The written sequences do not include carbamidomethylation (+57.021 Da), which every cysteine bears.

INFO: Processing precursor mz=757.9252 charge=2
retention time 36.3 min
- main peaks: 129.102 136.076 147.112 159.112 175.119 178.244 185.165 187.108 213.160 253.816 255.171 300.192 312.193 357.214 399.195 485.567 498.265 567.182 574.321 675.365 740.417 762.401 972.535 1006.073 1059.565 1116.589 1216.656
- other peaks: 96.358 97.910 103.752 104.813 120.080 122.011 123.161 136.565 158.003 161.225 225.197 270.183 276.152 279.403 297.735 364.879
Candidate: SVLVGSPISTEQVAK - secure
Precursor error: +0.4 ppm
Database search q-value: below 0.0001
Precursor neutral mass: 1513.836 Da
Fragment ions:
| m/z | ion |
|---|---|
| 129.102 | y(1)-18 |
| 147.112 | y(1) |
| 159.112 | a(2) |
| 185.165 | int(VL-28) |
| 187.108 | b(2) |
| 213.160 | int(VL) |
| 270.183 | int(LVG) |
| 300.192 | b(3) |
| 357.214 | int(LVGS) |
| 574.321 | y(5) |
| 675.365 | y(6) |
| 762.401 | y(7) |
| 972.535 | y(9) |
| 1059.565 | y(10) |
| 1116.589 | y(11) |

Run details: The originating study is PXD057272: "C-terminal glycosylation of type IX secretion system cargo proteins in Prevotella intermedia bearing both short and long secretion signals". The biological material was derived from Prevotella intermedia ATCC 25611 = DSM 20706. Recorded for this sample: strain: ATCC 25611; medium: brain-heart infusion and tryptic soy broth with hemin, vitamin K and cysteine; time: 24 h growth. The digestion used trypsin. Tandem mass spectra were obtained on Orbitrap Fusion Lumos.